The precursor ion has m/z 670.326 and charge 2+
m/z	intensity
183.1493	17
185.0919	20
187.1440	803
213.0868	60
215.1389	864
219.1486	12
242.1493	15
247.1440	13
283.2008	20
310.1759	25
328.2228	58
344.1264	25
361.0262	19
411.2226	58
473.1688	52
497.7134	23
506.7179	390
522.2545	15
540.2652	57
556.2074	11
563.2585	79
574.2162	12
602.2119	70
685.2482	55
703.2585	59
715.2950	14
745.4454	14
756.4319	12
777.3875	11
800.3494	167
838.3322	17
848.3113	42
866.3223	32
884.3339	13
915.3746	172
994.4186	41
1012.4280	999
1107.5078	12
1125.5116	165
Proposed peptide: TLLPDMEETYK, 99%
Chemical formula: C59H94N12O21S; Calculated mass: 1338.6377 Da; Bond coverage: 7 of 10; From protein: Thiazole synthase (thiG, O67926); Protein's organism: Aquifex aeolicus; Measured neutral mass: 1338.637 Da
Peak assignments:
* 1012.4280 = y8
* 215.1389 = b2
* 187.1440 = a2
* 506.7179 = y8^2+
* 915.3746 = y7
* 800.3494 = y6
* 1125.5116 = y9
* 563.2585 = y9^2+
* 602.2119 = internal PDMEE
* 213.0868 = internal PD
* 703.2585 = internal PDMEET
* 328.2228 = b3
* 411.2226 = y3
* 540.2652 = y4
* 473.1688 = internal PDME
* 994.4186 = y8-18
* 344.1264 = internal PDM
* 310.1759 = y2
* 497.7134 = y8-18^2+
* 185.0919 = internal PD-28
* 522.2545 = y4-18
* 1107.5078 = y9-18

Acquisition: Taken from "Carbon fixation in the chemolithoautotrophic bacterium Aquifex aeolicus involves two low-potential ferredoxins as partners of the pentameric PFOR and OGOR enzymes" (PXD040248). Sample: Aquifex aeolicus. Cleaved with trypsin. Mass spectrometer: Q Exactive. Fragmentation method: HCD.